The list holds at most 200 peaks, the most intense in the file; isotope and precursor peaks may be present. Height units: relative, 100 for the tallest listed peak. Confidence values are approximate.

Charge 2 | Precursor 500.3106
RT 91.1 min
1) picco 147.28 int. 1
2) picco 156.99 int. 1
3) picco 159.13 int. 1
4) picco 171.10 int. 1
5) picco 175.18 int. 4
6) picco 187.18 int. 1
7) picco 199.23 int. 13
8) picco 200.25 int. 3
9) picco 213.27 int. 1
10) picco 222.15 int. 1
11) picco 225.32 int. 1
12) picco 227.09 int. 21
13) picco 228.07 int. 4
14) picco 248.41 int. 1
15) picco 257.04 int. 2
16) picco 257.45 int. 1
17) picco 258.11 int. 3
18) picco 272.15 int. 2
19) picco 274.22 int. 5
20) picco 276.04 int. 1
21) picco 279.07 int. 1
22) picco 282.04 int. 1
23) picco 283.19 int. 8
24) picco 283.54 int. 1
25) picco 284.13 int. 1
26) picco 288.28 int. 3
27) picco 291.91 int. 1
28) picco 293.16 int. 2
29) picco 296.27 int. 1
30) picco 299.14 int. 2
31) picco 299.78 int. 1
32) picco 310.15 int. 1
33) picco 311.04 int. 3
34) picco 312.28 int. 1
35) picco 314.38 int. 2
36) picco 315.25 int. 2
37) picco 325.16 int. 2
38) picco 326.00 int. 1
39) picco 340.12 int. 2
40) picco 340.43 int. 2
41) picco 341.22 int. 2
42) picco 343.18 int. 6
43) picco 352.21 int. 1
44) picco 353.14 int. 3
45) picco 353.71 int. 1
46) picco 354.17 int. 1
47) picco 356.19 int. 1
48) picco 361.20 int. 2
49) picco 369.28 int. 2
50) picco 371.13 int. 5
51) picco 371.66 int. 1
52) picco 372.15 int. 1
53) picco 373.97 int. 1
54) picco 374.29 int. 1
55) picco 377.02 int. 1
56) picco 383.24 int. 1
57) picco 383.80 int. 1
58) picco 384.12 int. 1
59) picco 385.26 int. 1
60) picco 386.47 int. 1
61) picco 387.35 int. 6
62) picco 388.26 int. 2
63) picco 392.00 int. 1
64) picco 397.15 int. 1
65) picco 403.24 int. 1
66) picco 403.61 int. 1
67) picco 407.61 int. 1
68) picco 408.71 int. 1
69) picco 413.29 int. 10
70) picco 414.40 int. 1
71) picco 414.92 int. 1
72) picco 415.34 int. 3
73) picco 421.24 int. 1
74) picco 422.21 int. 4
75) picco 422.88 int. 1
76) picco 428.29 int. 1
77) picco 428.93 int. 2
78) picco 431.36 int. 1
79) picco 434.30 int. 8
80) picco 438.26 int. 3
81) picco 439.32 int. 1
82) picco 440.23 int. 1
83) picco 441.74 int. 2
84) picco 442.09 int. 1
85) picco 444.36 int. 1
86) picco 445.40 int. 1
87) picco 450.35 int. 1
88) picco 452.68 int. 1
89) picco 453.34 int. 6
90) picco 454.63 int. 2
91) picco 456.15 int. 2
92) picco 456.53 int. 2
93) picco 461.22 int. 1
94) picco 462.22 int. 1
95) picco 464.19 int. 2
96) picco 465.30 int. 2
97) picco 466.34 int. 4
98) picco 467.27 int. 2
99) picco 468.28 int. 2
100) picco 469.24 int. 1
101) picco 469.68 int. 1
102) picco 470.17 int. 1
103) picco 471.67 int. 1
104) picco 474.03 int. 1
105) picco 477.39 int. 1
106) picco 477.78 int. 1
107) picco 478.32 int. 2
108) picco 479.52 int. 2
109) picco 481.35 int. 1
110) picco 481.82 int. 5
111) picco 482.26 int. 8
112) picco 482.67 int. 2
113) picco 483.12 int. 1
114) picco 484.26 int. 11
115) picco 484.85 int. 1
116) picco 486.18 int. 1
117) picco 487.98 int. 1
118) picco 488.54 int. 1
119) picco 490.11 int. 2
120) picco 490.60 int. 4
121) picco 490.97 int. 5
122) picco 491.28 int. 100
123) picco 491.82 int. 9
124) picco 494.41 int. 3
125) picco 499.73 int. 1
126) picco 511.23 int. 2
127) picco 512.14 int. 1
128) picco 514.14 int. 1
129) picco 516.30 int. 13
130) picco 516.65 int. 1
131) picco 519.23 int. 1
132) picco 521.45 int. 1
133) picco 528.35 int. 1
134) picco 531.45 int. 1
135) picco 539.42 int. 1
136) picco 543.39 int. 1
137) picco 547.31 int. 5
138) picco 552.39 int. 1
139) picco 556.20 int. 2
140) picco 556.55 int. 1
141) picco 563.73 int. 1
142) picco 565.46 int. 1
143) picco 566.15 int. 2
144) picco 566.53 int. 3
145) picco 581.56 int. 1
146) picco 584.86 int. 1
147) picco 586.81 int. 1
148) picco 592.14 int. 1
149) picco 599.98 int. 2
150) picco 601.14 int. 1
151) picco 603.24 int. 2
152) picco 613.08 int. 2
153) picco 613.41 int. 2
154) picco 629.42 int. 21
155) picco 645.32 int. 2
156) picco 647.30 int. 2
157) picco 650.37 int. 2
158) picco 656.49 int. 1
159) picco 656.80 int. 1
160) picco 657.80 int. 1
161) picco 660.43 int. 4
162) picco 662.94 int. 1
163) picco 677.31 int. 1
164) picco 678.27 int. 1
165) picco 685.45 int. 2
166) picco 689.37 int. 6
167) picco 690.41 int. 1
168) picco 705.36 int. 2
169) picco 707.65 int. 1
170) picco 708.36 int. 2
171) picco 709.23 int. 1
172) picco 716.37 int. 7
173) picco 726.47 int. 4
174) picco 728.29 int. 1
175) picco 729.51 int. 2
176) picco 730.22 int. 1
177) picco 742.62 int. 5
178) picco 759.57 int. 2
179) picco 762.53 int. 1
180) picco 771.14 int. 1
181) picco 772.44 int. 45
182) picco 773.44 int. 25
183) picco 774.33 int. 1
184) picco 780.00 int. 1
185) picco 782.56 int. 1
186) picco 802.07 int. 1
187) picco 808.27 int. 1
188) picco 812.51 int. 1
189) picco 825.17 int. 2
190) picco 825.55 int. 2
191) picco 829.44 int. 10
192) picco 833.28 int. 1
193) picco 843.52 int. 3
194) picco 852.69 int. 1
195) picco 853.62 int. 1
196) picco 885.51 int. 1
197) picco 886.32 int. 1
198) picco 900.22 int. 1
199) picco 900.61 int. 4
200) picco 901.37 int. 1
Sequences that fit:
- VGTLLELVR: 99%
Modified residues: none; Elemental formula: C45H82N12O13; Share of listed intensity explained: 33%; Protein match: DUF1995 domain-containing protein (AB1Y20_020456, A0AB34JXM2); Residues: 315-323; Organism: Prymnesium parvum; Residues the ladder does not order: none
Identified fragments:
- 175.18: y1
- 258.11: b3
- 274.22: y2
- 353.14: b4-H2O
- 371.13: b4
- 387.35: y3
- 388.26: y3 M+1
- 413.29: y7-H2O++
- 466.34: b5-H2O
- 484.26: b5
- 491.28: precursor-H2O++
- 516.30: y4
- 613.41: b6
- 629.42: y5
- 726.47: b7
- 742.62: y6
- 843.52: y7
- 900.61: y8

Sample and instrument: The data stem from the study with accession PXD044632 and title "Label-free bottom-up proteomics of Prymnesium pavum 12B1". Source species: Prymnesium parvum. Recorded for this sample: strain: 12B1; material: lyophilized cell pellet; extract: tryptic peptides (urea/SDS lysate). Digestion was done with trypsin. Fragmentation was carried out by CID, with Orbitrap Fusion as the instrument. MS2 resolution: low (0.5 m/z tolerance).